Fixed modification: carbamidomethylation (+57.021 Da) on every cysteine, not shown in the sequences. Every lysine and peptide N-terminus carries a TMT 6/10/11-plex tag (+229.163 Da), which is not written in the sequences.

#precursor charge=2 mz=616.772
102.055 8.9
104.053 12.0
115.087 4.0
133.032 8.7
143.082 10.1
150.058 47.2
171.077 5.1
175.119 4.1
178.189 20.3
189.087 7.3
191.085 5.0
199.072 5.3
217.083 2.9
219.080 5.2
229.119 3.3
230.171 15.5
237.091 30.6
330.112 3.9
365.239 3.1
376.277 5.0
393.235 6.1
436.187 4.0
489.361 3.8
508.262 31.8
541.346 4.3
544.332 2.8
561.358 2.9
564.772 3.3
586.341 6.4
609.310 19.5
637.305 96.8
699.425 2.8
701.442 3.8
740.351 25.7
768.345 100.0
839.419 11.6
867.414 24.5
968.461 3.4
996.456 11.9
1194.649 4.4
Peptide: YDEMVESM, probability 99%
Modifications: only the fixed ones; Molecular formula: C49[13C]4H82N9[15N]O19S2; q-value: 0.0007; Protein match: 14-3-3 protein epsilon (YWHAE, P62258); Protein positions: 20-27; Taxon: Homo sapiens; Neutral mass: 1231.529 Da; Termini: one end was not made by the enzyme; Order not shown by the fragments: none
Assigned peaks:
imm E: 102.055
imm M: 104.053
y(1): 150.058
internal ES-CO: 189.087
internal ES-H2O: 199.072
internal ES: 217.083
y(2)-H2O: 219.080
internal VE: 229.119
cleaved tag: 230.171
y(2): 237.091
a(1): 365.239
b(1): 393.235
b(2): 508.262
a(3): 609.310
b(3): 637.305
a(4): 740.351
b(4): 768.345
a(5): 839.419
b(5): 867.414
a(6): 968.461
b(6): 996.456

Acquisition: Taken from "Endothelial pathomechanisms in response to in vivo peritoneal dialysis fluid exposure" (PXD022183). Organism of origin: Homo sapiens. Protease for the digest: trypsin. Spectra were acquired by HCD fragmentation; the instrument was Q Exactive.